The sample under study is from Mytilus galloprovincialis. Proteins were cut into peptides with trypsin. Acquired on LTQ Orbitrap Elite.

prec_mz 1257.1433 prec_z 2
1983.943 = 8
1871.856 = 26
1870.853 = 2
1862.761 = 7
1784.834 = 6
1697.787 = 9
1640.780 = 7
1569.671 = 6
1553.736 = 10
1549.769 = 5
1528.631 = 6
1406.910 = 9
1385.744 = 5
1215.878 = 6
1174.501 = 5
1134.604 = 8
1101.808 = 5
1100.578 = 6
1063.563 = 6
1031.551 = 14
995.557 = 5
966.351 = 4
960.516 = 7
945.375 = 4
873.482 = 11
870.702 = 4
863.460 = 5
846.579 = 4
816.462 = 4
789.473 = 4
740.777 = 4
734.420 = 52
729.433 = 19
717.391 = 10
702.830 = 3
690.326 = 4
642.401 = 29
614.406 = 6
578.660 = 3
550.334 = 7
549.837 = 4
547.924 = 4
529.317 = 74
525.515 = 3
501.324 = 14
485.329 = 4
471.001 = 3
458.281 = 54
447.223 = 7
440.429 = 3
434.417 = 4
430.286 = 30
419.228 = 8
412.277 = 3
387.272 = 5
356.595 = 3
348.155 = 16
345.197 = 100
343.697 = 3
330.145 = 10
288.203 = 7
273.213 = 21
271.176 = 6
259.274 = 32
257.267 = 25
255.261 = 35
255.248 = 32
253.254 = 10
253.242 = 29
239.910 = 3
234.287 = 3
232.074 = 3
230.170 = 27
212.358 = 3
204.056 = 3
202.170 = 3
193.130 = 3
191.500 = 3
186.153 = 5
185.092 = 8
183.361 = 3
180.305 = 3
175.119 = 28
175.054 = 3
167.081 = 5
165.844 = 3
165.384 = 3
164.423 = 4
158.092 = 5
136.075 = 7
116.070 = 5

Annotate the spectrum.
136.075 immonium Y, 158.092 y1-17, 167.081 int. PS-18, 175.119 y1, 185.092 int. PS, 230.170 tag ion, 232.074 int. AC(cam), 271.176 y2-17, 288.203 y2, 330.145 int. PSY-18, 345.197 b1, 348.155 int. PSY, 387.272 y3, 430.286 a2, 447.223 int. PSYV, 458.281 b2, 501.324 a3, 529.317 b3, 550.334 y4, 614.406 a4, 642.401 b4, 717.391 y6-17, 729.433 b5, 734.420 y6, 816.462 b6, 863.460 y7, 873.482 b7, 960.516 b8, 1031.551 b9, 1063.563 y9, 1134.604 y10, 1553.736 y14, 1640.780 y15, 1697.787 y16, 1784.834 y17, 1871.856 y18

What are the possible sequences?
(tmt)-DIALSSGSAC(cam)TSASLEPSYVLR
Confidence in the match: 99%
Next best: nothing close

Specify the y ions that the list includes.
y1, y2, y3, y4, y6, y7, y9, y10, y14, y15, y16, y17 and y18.

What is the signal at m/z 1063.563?
At m/z 1063.563: y9, corresponding to the last 9 residues (SLEPSYVLR), charge 1+.

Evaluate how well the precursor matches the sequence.
Computed m/z 1257.1414, giving +1.5 ppm error.